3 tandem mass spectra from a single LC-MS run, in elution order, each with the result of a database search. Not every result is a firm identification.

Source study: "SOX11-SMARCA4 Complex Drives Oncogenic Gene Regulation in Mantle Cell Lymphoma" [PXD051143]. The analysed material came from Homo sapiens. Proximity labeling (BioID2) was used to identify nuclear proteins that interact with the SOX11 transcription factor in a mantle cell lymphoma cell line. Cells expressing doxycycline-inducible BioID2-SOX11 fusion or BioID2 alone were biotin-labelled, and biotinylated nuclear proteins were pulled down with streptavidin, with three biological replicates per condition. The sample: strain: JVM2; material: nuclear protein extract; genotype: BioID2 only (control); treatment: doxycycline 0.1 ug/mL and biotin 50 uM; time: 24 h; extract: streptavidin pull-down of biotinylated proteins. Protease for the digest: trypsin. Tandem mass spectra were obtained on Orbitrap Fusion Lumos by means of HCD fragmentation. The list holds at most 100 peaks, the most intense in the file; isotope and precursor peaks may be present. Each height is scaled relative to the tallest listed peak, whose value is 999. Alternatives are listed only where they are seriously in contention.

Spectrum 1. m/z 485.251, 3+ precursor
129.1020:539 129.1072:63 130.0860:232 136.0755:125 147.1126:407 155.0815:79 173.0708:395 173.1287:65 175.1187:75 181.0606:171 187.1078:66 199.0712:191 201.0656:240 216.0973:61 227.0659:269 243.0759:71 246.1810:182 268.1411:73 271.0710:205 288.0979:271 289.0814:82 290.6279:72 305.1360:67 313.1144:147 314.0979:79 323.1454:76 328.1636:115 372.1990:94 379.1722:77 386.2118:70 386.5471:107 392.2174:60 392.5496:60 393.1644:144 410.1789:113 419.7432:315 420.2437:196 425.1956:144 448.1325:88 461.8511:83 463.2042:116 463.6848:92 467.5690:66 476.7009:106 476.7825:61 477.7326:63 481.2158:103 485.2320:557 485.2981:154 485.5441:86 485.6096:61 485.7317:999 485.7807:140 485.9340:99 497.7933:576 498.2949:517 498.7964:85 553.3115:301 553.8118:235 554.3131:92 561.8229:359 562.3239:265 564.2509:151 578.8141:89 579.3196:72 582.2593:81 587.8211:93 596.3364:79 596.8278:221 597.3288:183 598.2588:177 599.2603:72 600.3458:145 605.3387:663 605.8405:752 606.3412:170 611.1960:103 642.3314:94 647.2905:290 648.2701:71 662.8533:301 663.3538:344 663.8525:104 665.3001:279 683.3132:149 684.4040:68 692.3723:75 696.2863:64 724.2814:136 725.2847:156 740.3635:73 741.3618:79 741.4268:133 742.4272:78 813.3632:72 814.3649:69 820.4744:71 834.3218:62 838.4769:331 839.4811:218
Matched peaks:
m/z 147.1126: y1 +K
m/z 246.1810: y2 +V
m/z 684.4040: y6
m/z 741.4268: y7 +G
m/z 838.4769: y8 +P
m/z 419.7432: y8^2
m/z 497.7933: y9^2 +R
m/z 561.8229: y10^2 +Q
m/z 605.3387: y11^2 +S
m/z 662.8533: y12^2 +D
m/z 129.1020: y1-H2O
m/z 130.0860: y1-NH3
m/z 596.3364: y5-NH3
m/z 820.4744: y8-H2O
m/z 553.3115: y10-NH3^2
m/z 596.8278: y11-NH3^2
m/z 227.0659: b2-H2O
m/z 314.0979: b3-H2O
m/z 598.2588: b5-H2O
m/z 372.1990: int SQR
m/z 379.1722: int PGAH(ox)
m/z 420.2437: y8^2 M+1
m/z 498.2949: y9^2 M+1
m/z 498.7964: y9^2 M+2
m/z 553.8118: y10-NH3^2 M+1
m/z 554.3131: y10-NH3^2 M+2
m/z 562.3239: y10^2 M+1
m/z 597.3288: y11-NH3^2 M+1
m/z 599.2603: b5-H2O M+1
m/z 605.8405: y11^2 M+1
m/z 606.3412: y11^2 M+2
m/z 663.3538: y12^2 M+1
m/z 663.8525: y12^2 M+2
m/z 742.4272: y7 M+1
m/z 839.4811: y8 M+1
Leading candidate: EDSQRPGAH(ox)LTVK
How sure: leaning, 70%

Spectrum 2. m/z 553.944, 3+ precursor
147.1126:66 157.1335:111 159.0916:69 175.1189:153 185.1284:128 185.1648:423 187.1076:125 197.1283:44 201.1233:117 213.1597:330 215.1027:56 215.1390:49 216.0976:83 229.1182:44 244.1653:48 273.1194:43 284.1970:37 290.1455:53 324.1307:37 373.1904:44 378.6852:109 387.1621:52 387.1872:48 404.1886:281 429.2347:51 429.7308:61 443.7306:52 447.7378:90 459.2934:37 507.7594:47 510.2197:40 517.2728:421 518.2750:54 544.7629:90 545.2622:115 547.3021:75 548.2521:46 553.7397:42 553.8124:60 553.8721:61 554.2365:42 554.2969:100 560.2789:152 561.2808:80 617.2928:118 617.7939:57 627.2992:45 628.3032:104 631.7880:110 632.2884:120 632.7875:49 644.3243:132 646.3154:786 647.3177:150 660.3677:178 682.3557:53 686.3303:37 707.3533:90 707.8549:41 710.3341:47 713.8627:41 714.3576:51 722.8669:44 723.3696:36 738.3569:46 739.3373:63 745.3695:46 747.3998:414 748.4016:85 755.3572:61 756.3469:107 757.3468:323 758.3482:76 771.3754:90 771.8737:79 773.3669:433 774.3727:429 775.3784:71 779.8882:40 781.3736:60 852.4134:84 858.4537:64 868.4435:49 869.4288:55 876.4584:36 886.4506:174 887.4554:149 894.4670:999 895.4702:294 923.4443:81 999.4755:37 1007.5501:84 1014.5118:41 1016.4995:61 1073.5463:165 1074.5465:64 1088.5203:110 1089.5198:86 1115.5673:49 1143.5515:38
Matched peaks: nothing assigned
Leading candidate: no reliable match

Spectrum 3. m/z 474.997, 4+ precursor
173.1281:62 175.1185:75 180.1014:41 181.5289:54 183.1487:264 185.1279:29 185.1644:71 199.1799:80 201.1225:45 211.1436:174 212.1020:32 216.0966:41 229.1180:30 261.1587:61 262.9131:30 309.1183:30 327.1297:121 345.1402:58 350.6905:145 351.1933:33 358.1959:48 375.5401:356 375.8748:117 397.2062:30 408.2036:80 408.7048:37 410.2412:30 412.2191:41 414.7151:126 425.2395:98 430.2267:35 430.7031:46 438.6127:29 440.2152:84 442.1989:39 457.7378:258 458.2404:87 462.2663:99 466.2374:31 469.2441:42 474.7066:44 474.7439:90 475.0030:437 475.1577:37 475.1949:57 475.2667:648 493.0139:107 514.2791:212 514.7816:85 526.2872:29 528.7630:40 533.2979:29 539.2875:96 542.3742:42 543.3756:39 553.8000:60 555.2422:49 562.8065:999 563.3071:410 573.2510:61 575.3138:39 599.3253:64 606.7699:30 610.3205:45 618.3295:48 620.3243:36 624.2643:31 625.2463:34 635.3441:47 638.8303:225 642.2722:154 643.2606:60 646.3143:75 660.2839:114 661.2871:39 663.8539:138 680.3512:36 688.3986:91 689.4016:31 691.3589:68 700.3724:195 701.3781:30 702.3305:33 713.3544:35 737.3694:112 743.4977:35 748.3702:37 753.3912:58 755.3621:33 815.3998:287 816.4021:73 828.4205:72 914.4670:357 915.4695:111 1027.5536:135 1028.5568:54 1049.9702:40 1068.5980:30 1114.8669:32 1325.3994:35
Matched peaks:
m/z 175.1185: y1 +R
m/z 462.2663: y3 +SK(lac)
m/z 599.3253: y4 +H
m/z 700.3724: y5 +T
m/z 350.6905: y5^2
m/z 815.3998: y6 +D
m/z 408.2036: y6^2
m/z 914.4670: y7 +V
m/z 457.7378: y7^2
m/z 1027.5536: y8 +L
m/z 514.2791: y8^2
m/z 562.8065: y9^2 +P
m/z 375.5401: y9^3
m/z 345.1402: b3 +ETN
m/z 573.2510: b5 +LD
m/z 660.2839: b6 +S
m/z 553.8000: y9-H2O^2
m/z 327.1297: b3-H2O
m/z 440.2152: b4-H2O
m/z 555.2422: b5-H2O
m/z 642.2722: b6-H2O
m/z 643.2606: b6-NH3
m/z 755.3621: b7-H2O
m/z 173.1281: int SL-CO
m/z 183.1487: int LP-CO
m/z 201.1225: int SL
m/z 211.1436: int LP
m/z 216.0966: int TN
m/z 229.1180: int LD
m/z 425.2395: int PLVD
m/z 526.2872: int PLVDT
m/z 351.1933: y5^2 M+1
m/z 375.8748: y9^3 M+1
m/z 408.7048: y6^2 M+1
m/z 458.2404: y7^2 M+1
m/z 514.7816: y8^2 M+1
m/z 563.3071: y9^2 M+1
m/z 661.2871: b6 M+1
m/z 701.3781: y5 M+1
m/z 816.4021: y6 M+1
m/z 915.4695: y7 M+1
m/z 1028.5568: y8 M+1
Leading candidate: ETNLDSLPLVDTHSK(lac)R
How sure: leaning, 75%